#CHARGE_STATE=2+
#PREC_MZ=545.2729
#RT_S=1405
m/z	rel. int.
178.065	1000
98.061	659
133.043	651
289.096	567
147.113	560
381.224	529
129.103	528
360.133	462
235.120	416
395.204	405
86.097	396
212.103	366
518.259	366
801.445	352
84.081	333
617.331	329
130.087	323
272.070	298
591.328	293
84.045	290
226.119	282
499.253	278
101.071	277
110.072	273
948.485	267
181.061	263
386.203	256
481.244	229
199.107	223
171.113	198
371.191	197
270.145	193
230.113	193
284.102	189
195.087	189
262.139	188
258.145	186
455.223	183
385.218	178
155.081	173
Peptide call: C[Carbamidomethyl]QALVDQQK
Conf.: high, 99%
Modifications: carbamidomethylation on C1
Molecular formula: C44H76N14O16S
Precursor mass error: +2.6 ppm
Bond coverage: 5 of 8
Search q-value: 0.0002
Protein's organism: Caenorhabditis elegans
Labelled peaks: 133.04 [a1]; 289.10 [b2]; 147.11 [y1]; 129.10 [y1-H2O]; 360.13 [b3]; 86.10 [L/I immonium]; 518.26 [y4]; 801.45 [y7]; 84.08 [K-NH3 immonium]; 617.33 [y5]; 130.09 [y1-NH3]; 272.07 [b2-NH3]; 84.05 [Q-NH3 immonium]; 101.07 [Q immonium]; 386.20 [y3-NH3]; 258.15 [y2-NH3]; 385.22 [y3-H2O]

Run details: Organisms in this study: Caenorhabditis elegans and Homo sapiens. Peptides were generated by digestion with trypsin. MS/MS on Q Exactive HF, fragmentation by HCD.